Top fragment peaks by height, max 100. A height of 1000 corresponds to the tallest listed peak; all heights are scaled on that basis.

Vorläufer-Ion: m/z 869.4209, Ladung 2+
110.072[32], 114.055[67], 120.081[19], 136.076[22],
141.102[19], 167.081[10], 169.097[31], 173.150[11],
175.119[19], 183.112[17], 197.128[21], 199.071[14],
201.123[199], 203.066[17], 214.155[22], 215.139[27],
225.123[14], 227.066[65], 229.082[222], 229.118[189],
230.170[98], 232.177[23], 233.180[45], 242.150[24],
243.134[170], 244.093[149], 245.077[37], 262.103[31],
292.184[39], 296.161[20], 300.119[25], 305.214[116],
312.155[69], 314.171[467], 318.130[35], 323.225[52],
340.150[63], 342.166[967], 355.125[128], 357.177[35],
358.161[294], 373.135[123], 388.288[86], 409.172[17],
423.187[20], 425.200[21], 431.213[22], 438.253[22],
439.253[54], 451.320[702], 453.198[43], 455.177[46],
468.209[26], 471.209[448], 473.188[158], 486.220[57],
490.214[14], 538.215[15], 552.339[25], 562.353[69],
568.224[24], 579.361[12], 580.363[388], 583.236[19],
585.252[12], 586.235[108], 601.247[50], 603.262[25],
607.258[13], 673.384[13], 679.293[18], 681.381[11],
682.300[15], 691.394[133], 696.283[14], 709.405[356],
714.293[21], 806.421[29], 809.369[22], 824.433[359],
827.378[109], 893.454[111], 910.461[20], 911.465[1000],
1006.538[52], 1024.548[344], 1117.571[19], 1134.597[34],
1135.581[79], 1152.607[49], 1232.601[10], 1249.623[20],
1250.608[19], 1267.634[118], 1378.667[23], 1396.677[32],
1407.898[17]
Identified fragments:
m/z 451.32: y1 +K(+304.21)
m/z 580.36: y2 +E
m/z 709.41: y3 +E
m/z 824.43: y4 +D
m/z 911.47: y5 +S
m/z 1024.55: y6 +L
m/z 1152.61: y7 +Q
m/z 1267.63: y8 +D
m/z 1396.68: y9 +E
m/z 114.06: b1 +(+42.01)-A
m/z 229.08: b2 +D
m/z 342.17: b3 +L
m/z 471.21: b4 +E
m/z 586.24: b5 +D
m/z 714.29: b6 +Q
m/z 827.38: b7 +L
m/z 562.35: y2-18
m/z 691.39: y3-18
m/z 806.42: y4-18
m/z 893.45: y5-18
m/z 1006.54: y6-18
m/z 1134.60: y7-18
m/z 1135.58: y7-17
m/z 1249.62: y8-18
m/z 1250.61: y8-17
m/z 1378.67: y9-18
m/z 453.20: b4-18
m/z 568.22: b5-18
m/z 696.28: b6-18
m/z 809.37: b7-18
m/z 314.17: a3
m/z 183.11: internal-LS-18
m/z 201.12: internal-LS
m/z 203.07: internal-SD
m/z 214.16: internal-QL-28
m/z 215.14: internal-LE-28
m/z 225.12: internal-LE-18
m/z 227.07: internal-ED-18
m/z 229.12: internal-DL
m/z 242.15: internal-QL
m/z 243.13: internal-LE
m/z 244.09: internal-DQ
m/z 245.08: internal-ED
m/z 340.15: internal-DLE-18
m/z 355.13: internal-EDQ-18
m/z 357.18: internal-DQL
m/z 358.16: internal-DLE
m/z 373.14: internal-EDQ
m/z 473.19: internal-DLED
m/z 486.22: internal-LEDQ
m/z 305.21: tag ion
Candidate: (+42.01)-ADLEDQLSDEEK(+304.21)
Confidence: 99%
Theoretical neutral mass: 1736.8277 Da | Matched intensity: 87% | Bond coverage: 11 of 11 | Stretches of unproven order: none

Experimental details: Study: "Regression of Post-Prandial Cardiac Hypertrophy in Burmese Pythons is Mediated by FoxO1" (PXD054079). The sample comes from Python bivittatus. The sample: material: heart ventricle tissue; mixed: pooled feeding timepoints (TMT multiplex). Enzymatic digestion was performed using trypsin. Run on Q Exactive HF-X. The software merged each recognised isotope cluster into one peak at charge 1.